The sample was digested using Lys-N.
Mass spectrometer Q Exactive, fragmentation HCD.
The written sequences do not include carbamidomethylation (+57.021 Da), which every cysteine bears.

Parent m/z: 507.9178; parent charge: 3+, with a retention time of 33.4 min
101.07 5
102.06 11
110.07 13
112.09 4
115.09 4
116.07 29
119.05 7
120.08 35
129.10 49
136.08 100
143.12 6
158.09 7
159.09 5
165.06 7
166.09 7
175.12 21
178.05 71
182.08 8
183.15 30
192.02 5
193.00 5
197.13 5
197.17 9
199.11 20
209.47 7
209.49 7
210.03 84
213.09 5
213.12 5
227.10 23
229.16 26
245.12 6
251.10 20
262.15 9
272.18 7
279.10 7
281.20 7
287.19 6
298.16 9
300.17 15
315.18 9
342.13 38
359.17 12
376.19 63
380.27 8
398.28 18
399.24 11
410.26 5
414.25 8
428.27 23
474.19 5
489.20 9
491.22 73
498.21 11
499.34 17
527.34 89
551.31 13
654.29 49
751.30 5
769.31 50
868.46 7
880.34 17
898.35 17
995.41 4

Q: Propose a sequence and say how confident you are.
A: KWIVPEDYDNSR
Estimated confidence: confident, 99%
Alternatives: n/a

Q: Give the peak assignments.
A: immonium Y = 136.08; b4 = 527.34; y4 = 491.22; y3 = 376.19; y6 = 769.31; y5 = 654.29; internal PED = 342.13; b3 = 428.27; internal PE = 227.10; y1 = 175.12; internal PE-CO = 199.11; internal DY-CO = 251.10; y7-H2O = 880.34; a4 = 499.34; y7 = 898.35; internal WI = 300.17; y3-NH3 = 359.17; immonium E = 102.06; internal WIV = 399.24; y8 2+ = 498.21; y2 = 262.15; b2 = 315.18; b2-NH3 = 298.16; y8-H2O 2+ = 489.20; internal DY = 279.10; internal WI-CO = 272.18; b2 2+ = 158.09; b7 = 868.46; y2-NH3 = 245.12; a2 = 287.19; y4-NH3 = 474.19; immonium W = 159.09; b3-H2O = 410.26; internal VP = 197.13; y6-H2O = 751.30; y8 = 995.41; immonium R-NH3 = 112.09

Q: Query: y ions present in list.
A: y1, y2, y3, y4, y5, y6, y7 and y8.

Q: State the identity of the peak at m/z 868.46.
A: The peak at m/z 868.46 is b7: the first 7 residues (KWIVPED), charge 1+.